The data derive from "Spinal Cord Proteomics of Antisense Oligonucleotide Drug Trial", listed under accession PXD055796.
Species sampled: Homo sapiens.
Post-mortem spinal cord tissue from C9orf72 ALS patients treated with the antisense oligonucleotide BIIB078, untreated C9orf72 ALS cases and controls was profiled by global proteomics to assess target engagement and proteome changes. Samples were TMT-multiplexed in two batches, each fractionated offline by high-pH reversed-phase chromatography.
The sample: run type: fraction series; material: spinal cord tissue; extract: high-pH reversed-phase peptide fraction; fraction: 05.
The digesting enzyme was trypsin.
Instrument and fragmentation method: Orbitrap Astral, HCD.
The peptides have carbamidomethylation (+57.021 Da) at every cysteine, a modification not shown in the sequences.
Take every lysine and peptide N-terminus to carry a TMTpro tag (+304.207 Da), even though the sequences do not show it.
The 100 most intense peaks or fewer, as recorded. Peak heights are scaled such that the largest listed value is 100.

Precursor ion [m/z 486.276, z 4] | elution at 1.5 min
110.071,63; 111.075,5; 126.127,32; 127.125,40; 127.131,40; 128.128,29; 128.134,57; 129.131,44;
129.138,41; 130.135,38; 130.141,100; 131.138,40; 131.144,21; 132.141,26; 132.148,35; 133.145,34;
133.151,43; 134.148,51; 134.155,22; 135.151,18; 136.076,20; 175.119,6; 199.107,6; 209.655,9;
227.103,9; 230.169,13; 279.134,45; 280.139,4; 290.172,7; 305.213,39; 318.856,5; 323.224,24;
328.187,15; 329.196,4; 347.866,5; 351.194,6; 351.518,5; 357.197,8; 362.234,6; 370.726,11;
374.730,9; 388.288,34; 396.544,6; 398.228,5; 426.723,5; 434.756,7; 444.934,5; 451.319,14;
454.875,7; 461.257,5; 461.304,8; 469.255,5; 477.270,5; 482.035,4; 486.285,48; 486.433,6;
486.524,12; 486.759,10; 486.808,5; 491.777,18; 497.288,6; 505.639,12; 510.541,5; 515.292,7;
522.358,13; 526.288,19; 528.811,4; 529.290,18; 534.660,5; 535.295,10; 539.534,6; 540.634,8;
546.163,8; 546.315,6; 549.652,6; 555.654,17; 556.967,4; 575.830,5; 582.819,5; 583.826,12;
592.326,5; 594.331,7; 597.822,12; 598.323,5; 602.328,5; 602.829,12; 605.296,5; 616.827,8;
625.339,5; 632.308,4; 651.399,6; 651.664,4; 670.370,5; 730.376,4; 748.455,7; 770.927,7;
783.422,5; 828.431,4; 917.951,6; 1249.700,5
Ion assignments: 451.319 = y1 +K | 522.358 = y2 +A | 651.399 = y3 +E | 748.455 = y4 +P | 374.730 = y4 2+ | 529.290 = b3 2+ +CCK | 597.822 = b4 2+ +H | 110.071 = immonium H | 305.213 = cleaved tag | 126.127 = reporter | 127.125 = reporter | 127.131 = reporter | 128.128 = reporter | 128.134 = reporter | 129.131 = reporter | 129.138 = reporter | 130.135 = reporter | 130.141 = reporter | 131.138 = reporter | 131.144 = reporter | 132.141 = reporter | 132.148 = reporter | 133.145 = reporter | 133.151 = reporter | 134.148 = reporter | 134.155 = reporter | 135.151 = reporter | 111.075 = immonium H 13C | 598.323 = b4 2+ 13C
What it could be:
1) CCKHPEAK | 0.99
Mods: only the fixed ones | Chemical formula: C65[13C]21H143N17[15N]6O22S2 | Monoisotopic mass: 1941.0746 Da | Matched intensity: 58% | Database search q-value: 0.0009 | Source protein: Albumin (ALB, P02768) | Organism: Homo sapiens | Measured neutral mass: 1941.075 Da | Order not fixed by the main ion series: C1-K3